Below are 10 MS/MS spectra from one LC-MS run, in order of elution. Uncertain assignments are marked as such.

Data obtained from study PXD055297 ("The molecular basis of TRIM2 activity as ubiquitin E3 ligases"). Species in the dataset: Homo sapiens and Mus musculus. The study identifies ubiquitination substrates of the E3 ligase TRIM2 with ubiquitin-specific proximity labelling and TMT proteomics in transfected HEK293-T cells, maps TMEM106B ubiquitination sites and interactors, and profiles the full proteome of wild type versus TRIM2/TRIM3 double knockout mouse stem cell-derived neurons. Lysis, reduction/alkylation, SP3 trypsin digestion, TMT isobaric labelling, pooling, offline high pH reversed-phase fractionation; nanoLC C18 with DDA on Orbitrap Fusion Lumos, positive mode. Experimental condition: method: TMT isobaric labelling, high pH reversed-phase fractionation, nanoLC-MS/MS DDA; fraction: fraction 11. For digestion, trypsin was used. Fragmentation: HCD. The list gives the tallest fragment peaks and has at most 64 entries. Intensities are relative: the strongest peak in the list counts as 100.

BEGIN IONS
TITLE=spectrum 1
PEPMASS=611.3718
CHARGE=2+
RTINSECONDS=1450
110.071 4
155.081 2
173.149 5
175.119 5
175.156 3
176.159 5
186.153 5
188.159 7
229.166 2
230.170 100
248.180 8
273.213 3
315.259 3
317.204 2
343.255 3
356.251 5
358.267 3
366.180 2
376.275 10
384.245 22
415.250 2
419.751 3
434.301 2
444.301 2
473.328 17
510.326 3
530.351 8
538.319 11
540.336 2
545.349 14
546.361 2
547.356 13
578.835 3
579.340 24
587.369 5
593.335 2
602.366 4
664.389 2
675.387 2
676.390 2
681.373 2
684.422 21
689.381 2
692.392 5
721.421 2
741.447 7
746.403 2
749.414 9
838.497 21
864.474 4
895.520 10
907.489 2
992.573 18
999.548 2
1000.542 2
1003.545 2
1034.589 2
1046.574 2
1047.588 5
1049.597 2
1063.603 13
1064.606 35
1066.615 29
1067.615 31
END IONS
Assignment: no peptide assigned
Neutral mass: 1220.729 Da

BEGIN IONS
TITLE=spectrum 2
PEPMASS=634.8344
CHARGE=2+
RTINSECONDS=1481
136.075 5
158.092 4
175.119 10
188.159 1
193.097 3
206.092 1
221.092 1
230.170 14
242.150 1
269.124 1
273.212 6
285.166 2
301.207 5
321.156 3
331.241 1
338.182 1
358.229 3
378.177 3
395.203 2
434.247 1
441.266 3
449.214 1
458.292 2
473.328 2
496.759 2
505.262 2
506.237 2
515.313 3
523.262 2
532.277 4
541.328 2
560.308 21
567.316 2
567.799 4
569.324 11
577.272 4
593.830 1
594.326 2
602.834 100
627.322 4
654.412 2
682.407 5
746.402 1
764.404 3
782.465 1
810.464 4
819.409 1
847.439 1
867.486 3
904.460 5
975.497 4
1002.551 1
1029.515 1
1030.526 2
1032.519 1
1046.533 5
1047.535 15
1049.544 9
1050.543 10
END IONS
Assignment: not identified
Neutral mass: 1267.654 Da

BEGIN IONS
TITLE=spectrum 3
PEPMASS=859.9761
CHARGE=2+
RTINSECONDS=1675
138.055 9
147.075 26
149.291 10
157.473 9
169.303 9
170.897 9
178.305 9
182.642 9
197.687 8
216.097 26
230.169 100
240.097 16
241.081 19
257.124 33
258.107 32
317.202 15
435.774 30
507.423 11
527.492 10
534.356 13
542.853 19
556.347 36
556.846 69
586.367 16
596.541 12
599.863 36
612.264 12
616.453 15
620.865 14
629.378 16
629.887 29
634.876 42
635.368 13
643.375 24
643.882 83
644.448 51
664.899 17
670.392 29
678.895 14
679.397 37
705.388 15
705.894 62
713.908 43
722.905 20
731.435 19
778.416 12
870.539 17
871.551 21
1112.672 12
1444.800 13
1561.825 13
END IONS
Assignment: unassigned
Neutral mass: 1717.938 Da

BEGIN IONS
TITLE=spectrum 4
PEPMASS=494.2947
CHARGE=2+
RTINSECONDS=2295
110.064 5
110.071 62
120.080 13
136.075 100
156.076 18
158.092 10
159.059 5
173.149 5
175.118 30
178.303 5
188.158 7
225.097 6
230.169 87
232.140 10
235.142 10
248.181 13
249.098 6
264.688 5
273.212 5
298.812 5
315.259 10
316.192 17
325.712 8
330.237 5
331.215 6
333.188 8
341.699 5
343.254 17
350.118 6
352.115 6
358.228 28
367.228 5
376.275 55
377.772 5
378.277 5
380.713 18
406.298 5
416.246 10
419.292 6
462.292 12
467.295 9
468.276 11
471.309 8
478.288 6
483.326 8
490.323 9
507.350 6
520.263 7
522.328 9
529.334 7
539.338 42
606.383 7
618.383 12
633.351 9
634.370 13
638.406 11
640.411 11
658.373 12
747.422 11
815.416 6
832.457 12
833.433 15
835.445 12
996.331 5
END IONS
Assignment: unidentified
Neutral mass: 986.575 Da

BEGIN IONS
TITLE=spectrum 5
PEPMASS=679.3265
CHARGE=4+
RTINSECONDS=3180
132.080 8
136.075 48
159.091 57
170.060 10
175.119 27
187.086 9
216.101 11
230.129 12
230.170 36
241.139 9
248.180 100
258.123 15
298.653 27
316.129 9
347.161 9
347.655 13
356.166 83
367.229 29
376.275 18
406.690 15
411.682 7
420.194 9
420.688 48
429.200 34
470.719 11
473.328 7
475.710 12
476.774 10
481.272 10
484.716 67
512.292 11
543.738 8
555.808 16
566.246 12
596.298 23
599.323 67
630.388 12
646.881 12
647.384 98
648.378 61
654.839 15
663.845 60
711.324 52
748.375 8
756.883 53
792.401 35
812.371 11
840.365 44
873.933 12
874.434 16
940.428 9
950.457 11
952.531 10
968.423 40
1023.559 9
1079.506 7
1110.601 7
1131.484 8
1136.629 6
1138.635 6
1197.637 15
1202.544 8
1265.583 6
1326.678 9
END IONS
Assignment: unidentified
Neutral mass: 2713.277 Da

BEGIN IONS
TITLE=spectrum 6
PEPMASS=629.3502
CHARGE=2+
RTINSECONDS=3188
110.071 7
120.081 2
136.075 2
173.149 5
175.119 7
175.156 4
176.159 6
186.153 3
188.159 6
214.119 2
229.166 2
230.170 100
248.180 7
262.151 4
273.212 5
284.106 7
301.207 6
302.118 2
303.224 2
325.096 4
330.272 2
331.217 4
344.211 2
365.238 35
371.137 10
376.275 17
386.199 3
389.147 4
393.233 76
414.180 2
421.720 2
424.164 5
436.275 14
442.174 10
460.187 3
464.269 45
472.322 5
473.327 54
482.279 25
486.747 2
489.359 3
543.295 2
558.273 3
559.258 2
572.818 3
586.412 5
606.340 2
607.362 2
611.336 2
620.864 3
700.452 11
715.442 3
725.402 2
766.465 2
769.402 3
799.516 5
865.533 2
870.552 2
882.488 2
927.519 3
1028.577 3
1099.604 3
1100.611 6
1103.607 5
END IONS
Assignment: no confident match
Neutral mass: 1256.686 Da

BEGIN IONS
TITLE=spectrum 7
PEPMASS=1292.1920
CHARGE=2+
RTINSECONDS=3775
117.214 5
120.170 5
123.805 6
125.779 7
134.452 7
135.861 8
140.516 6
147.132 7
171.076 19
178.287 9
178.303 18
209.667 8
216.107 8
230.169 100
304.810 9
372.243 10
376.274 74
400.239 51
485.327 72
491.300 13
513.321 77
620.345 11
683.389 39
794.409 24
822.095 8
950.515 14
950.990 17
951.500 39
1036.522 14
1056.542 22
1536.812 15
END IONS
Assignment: no reliable match
Neutral mass: 2582.369 Da

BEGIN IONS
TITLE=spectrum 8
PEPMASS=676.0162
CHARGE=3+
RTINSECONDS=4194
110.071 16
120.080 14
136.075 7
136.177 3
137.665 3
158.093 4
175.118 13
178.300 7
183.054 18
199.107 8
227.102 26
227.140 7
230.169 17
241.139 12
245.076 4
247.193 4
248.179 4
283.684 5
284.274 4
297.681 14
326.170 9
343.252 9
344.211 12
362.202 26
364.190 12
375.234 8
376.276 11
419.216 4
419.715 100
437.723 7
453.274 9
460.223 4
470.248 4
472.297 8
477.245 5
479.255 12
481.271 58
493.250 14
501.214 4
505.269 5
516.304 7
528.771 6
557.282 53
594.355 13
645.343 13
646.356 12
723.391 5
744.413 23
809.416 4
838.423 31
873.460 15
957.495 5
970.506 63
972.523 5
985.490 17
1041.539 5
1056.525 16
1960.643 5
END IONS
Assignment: unidentified
Neutral mass: 2025.027 Da

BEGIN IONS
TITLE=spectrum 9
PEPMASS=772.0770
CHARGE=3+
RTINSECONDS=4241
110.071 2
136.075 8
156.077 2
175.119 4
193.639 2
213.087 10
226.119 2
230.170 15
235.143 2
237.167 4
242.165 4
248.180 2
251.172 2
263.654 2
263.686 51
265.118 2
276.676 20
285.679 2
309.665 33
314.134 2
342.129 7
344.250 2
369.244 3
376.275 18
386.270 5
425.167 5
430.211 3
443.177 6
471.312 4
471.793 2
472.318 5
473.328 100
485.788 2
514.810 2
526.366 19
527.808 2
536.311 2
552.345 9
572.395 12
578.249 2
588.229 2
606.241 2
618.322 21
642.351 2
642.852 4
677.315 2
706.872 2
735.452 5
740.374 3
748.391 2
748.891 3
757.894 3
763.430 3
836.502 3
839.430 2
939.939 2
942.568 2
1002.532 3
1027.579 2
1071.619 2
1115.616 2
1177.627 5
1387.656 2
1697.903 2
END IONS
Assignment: unknown
Neutral mass: 2313.209 Da

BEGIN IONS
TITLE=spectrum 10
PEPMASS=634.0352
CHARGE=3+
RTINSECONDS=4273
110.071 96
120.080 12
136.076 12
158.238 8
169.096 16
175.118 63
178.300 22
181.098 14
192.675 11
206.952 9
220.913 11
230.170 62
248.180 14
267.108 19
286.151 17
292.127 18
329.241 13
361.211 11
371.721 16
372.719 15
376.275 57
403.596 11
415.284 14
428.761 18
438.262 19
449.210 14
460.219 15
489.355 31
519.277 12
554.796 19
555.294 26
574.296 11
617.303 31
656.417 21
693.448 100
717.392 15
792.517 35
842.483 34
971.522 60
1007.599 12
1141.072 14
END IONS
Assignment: [TMT6plex]-VLVDGEEHVGFLK[TMT6plex], high, 95%
Mods: a TMT 6/10/11-plex tag on the N-terminus and a TMT 6/10/11-plex tag on K13
Formula: C82[13C]8H144N18[15N]2O24
Neutral mass: 1899.084 Da
Residues whose order the peaks leave open: L2-D4, G5-E6, G10-F11
Peak identities: y(1) = 376.275, y(2) = 489.355, y(4) = 693.448, y(5) = 792.517, b(1) = 329.241, b(4) = 656.417, b(6) = 842.483, b(7) = 971.522, b(8)^2+ = 554.796, int EH = 267.108, Imm-H = 110.071, Imm-F = 120.080, cleaved tag = 230.170, b(8)^2+ isotope = 555.294